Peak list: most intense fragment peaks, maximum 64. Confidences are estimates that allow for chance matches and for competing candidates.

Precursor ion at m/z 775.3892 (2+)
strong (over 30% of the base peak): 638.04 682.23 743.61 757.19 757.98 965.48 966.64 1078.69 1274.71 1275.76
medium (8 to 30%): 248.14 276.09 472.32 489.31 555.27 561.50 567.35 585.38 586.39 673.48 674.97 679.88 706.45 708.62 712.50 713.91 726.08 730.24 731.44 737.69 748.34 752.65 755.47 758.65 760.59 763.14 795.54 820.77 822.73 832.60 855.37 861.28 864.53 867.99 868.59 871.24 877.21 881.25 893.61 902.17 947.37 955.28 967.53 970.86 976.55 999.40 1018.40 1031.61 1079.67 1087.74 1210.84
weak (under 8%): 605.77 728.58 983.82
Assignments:
682.23	y6
795.54	y7
965.48	y9
1078.69	y10
1274.71	y12
638.04	y12^2+
673.48	y13^2+
276.09	b3
472.32	b5
585.38	b6
755.47	b8
868.59	b9
983.82	b10
248.14	a3
567.35	y5 or b6-H2O
586.39	b6 13C
966.64	y9 13C
1079.67	y10 13C
1275.76	y12 13C
Possible identities:
1. M(+15.99)GAPVIGLIDSTGM(+15.99)R 99%
PTMs: oxidation on M1 and oxidation on M14
Elemental formula: C64H112N18O22S2
Precursor error: -0.1 ppm
Bond coverage: 7 of 14
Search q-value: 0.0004
From protein: Acetyl-CoA carboxylase, carboxyltransferase component (SAMN02745229_02303, A0A1M5ZIK5)
Taxon: Butyrivibrio fibrisolvens
Measured neutral mass: 1548.764 Da
Order not shown by the fragments: M1-G2, P4-V5, G7-L8, S11-R15

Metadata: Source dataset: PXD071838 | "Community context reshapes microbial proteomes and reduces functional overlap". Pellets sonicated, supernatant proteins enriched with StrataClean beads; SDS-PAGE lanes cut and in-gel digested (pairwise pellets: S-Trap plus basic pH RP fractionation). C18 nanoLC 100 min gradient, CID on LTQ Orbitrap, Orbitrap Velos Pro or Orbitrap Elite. Proteolytic enzyme: trypsin. Method used for fragmentation: CID. Fragments were measured at unit resolution, so match them within 0.5 m/z.